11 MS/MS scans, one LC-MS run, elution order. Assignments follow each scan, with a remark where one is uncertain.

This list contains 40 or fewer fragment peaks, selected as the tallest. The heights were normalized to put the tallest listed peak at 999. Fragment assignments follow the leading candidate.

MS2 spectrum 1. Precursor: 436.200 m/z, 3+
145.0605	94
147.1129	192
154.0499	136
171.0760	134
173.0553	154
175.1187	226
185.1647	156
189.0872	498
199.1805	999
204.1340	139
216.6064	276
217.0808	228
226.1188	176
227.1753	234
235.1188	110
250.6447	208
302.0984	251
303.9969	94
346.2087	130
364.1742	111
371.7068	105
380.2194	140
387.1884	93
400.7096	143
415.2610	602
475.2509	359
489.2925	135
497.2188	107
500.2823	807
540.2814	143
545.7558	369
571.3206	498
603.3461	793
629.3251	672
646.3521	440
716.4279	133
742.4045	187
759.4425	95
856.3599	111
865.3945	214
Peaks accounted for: y1 147.1129, a2 189.0872, b2 217.0808, y8+++ 364.1742, y3 489.2925, y8++ 545.7558, y6 865.3945
Best match: SEPQTC[Carbamidomethyl]DWRK
Est. probability: 0.60
Measured neutral mass: 1305.578 Da

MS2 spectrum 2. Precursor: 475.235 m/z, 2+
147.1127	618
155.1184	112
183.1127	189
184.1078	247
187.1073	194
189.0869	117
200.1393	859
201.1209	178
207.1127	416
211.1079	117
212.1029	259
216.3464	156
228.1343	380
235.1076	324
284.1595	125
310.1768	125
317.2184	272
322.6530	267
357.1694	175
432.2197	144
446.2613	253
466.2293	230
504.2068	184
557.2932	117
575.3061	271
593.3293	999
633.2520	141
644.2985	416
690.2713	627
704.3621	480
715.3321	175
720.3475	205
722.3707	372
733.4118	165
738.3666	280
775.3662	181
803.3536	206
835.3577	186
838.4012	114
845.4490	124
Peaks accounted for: y1 147.1127, a2 184.1078, b2 212.1029, y3 317.2184, y4 446.2613, precursor-H2O++ 466.2293, b4 504.2068, y5-H2O 557.2932, y5 575.3061, b5 633.2520, b6 690.2713, y6 738.3666, a7 775.3662, b7 803.3536
Best match: QT[Dehydrated]YEEGLK
Est. probability: 0.85
Modifications: dehydration on T2
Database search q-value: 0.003
Measured neutral mass: 948.455 Da

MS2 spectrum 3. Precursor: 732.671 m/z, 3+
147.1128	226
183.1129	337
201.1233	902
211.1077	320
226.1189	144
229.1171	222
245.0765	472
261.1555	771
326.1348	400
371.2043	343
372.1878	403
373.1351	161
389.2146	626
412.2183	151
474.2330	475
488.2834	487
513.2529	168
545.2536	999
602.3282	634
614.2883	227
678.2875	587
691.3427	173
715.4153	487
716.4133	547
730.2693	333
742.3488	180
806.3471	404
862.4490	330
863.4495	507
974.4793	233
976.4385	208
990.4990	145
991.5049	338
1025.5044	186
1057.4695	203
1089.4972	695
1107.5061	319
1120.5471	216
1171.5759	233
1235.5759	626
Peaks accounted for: AGP internal 226.1189, P[Oxidation]GLQ internal 412.2183, y4 474.2330, y10-CH4SO++ 513.2529, y10++ 545.2536, y6-CH4SO 614.2883, y6 678.2875, y7-CH4SO 742.3488, y7 806.3471, y10-CH4SO 1025.5044, y10 1089.4972, b14 1107.5061
Best match: GAAGPP[Oxidation]GPP[Oxidation]GSAGTP[Oxidation]GLQGM[Oxidation]P[Oxidation]GER
Est. probability: 0.25
Measured neutral mass: 2194.991 Da

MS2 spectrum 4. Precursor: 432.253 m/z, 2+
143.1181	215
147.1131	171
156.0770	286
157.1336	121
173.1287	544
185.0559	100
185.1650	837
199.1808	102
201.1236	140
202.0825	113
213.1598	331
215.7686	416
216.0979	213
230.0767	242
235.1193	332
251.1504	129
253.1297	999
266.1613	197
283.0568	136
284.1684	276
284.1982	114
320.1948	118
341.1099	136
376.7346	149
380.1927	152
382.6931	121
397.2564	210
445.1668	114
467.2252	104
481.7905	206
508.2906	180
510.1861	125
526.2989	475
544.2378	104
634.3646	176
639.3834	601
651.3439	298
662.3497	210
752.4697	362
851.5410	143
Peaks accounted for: y1 156.0770, a2 185.1650, b2 213.1598, y2-H2O 235.1193, y2 253.1297, b3 284.1982, y4 467.2252, y6 651.3439
Best match: LVAIVDPH
Est. probability: 0.98
Modifications: none
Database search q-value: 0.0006
Measured neutral mass: 862.491 Da

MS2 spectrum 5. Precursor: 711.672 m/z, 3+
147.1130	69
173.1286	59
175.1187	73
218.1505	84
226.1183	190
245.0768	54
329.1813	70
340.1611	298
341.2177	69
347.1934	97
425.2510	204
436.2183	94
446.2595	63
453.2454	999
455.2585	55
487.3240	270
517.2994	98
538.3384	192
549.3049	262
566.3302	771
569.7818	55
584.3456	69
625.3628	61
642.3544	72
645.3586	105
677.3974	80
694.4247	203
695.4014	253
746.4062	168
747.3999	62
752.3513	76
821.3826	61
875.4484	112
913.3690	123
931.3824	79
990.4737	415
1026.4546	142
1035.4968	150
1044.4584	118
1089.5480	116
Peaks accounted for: y1 147.1130, y2 218.1505, y3-H2O 329.1813, y3 347.1934, y4 446.2595, y5 517.2994, y6 645.3586, y7 746.4062, y8 875.4484, b8-H2O 913.3690, b8 931.3824, y9 990.4737, b9-H2O 1026.4546, y10 1089.5480
Best match: EESKPQ[Deamidated]AC[Carbamidomethyl]LVDETQAVEAK
Est. probability: 0.90
Modifications: deamidation on Q6 and carbamidomethylation on C8
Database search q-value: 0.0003
Measured neutral mass: 2131.994 Da

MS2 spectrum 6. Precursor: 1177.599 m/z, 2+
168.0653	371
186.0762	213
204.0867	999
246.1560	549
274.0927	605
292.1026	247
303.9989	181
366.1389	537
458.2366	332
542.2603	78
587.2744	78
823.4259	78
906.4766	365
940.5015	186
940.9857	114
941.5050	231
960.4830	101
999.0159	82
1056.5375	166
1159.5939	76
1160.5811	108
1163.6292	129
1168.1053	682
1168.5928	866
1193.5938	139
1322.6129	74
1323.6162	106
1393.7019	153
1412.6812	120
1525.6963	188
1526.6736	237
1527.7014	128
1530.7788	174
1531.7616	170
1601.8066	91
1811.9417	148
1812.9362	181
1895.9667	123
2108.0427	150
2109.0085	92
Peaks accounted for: y2 246.1560, y4 458.2366, b5 542.2603, y5 587.2744, b8 823.4259, y16++ 906.4766, y8 941.5050, b9 960.4830, y18++ 999.0159, y9 1056.5375, precursor-H2O++ 1168.1053, precursor-NH3++ 1168.5928, y10 1193.5938, y12 1393.7019, b13 1412.6812, y13 1530.7788, y14 1601.8066, y16 1811.9417, y16 isotope 1812.9362, b17 1895.9667, b19 2108.0427
Best match: EVQGQPLAHSLHDLQLEPDAR as its M+1 isotope
Est. probability: 0.99
Modifications: none
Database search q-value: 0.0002
Measured neutral mass: 2353.183 Da (M+1 peak)

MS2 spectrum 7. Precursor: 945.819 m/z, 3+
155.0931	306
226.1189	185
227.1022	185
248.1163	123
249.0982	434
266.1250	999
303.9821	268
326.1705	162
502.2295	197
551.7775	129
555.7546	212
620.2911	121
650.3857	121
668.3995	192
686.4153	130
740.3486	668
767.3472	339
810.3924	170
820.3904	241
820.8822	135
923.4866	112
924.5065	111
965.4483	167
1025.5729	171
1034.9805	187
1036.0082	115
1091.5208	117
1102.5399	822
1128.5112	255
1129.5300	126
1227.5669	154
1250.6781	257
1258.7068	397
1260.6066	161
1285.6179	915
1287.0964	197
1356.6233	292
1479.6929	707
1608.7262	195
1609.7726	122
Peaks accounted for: y11++ 551.7775, b10 924.5065, b11 1025.5729, y11 1102.5399, b13 1250.6781, y13 1260.6066
Best match: PGLTVAGSIQTPQPEVSAPSANTEGLEGK
Est. probability: 0.60
Measured neutral mass: 2834.435 Da

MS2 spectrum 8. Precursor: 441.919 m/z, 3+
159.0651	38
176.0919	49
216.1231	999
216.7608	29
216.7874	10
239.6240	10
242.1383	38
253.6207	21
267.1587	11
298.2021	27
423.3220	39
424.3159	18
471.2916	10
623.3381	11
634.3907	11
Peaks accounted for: b5++ 253.6207, y6 634.3907
Best match: PVDGHALAIFGVK
Est. probability: 0.60
Measured neutral mass: 1322.735 Da

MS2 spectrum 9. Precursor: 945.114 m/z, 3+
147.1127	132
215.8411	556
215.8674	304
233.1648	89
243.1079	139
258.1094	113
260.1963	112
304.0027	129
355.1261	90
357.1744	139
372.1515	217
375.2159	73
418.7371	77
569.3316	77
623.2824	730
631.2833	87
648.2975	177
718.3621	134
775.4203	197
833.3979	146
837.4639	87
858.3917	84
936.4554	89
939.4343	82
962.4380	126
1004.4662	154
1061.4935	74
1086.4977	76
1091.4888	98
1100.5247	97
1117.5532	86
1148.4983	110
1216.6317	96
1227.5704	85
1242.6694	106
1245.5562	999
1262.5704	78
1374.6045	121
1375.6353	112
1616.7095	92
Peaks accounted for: y1 147.1127, QN internal 243.1079, QE internal 258.1094, y2 260.1963, b3 357.1744, DQQ internal 372.1515, y11++ 623.2824, b5 648.2975, y6 718.3621, y7 833.3979, y16++ 858.3917, y8 962.4380, b8 1004.4662, y9 1091.4888, b9-NH3 1100.5247, b9 1117.5532, y10 1148.4983, b10 1216.6317, y11 1245.5562, y12 1374.6045, y15 1616.7095
Best match: IDQQYLNELVGGQEPGEEDTQNDLK as its M+1 isotope
Est. probability: 0.99
Modifications: none
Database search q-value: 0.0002
Measured neutral mass: 2832.320 Da (M+1 peak)

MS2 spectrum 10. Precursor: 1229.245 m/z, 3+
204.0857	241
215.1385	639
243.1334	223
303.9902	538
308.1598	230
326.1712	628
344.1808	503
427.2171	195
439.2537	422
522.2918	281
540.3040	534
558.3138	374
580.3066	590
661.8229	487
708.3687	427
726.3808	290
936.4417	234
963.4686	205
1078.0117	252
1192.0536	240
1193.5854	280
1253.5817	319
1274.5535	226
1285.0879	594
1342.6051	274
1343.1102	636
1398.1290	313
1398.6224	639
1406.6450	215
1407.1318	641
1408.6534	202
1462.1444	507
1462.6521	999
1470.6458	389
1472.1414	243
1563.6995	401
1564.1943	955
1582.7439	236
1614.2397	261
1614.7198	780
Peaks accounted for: a2 215.1385, b2 243.1334, b3-H2O 326.1712, b3 344.1808, b4-H2O 439.2537, b5-H2O 540.3040, b5 558.3138, y5 580.3066, y12++ 661.8229, b6-H2O 726.3808, y9 936.4417, y19++ 1078.0117, y21++ 1192.0536, y11 1193.5854, y23++ 1285.0879, y24++ 1342.6051, y24++ isotope 1343.1102, y25-NH3++ 1398.1290, b12-H2O 1398.6224, y25++ 1406.6450, y26-NH3++ 1462.1444, y26-NH3++ isotope 1462.6521, y26++ 1470.6458, y27++ 1563.6995, y27++ isotope 1564.1943, y28++ 1614.2397
Best match: EITLTWQQDGEDLTQDM[Oxidation]ELVETRPSGDGTFQK as its M+2 isotope
Est. probability: 0.90
Modifications: oxidation on M17
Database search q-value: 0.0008
Measured neutral mass: 3684.713 Da (M+2 peak)

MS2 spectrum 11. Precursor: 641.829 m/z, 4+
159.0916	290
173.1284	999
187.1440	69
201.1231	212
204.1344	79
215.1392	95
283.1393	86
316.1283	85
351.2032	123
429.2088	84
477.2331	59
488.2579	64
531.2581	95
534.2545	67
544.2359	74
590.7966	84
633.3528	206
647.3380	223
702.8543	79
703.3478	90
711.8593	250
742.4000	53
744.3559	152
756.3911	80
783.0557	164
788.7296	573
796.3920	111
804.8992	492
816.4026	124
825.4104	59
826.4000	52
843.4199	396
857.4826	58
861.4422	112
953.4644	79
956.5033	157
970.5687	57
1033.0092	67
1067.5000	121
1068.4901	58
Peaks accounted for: Imm-W 159.0916, a2 173.1284, b2 201.1231, y2 204.1344, WE internal 316.1283, y3 351.2032, GGK[Carbamidomethyl]E internal 429.2088, y8++ 477.2331, y4 488.2579, y9++ 534.2545, y10++ 590.7966, y11++ 647.3380, y12-H2O++ 702.8543, y12-NH3++ 703.3478, y12++ 711.8593, b7 744.3559, y20+++ 788.7296, y13-NH3++ 796.3920, y13++ 804.8992, y7 816.4026, b8-H2O 825.4104, b8-NH3 826.4000, b8 843.4199, y14++ 861.4422, y8 953.4644, b9 956.5033, y17++ 1033.0092, y9 1067.5000
Best match: TVGGK[Carbamidomethyl]EDVIWELLNHAQEHFGK
Est. probability: 0.70
Measured neutral mass: 2563.287 Da

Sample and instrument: Source organism: Bos taurus. Holstein bull calves were fed a high or moderate plane of nutrition for the first 12 weeks of life. Testes parenchyma proteomes were compared to see how early life nutrition affects testicular development. Digested with trypsin. The measurements used Q Exactive as the mass spectrometer and HCD for fragmentation.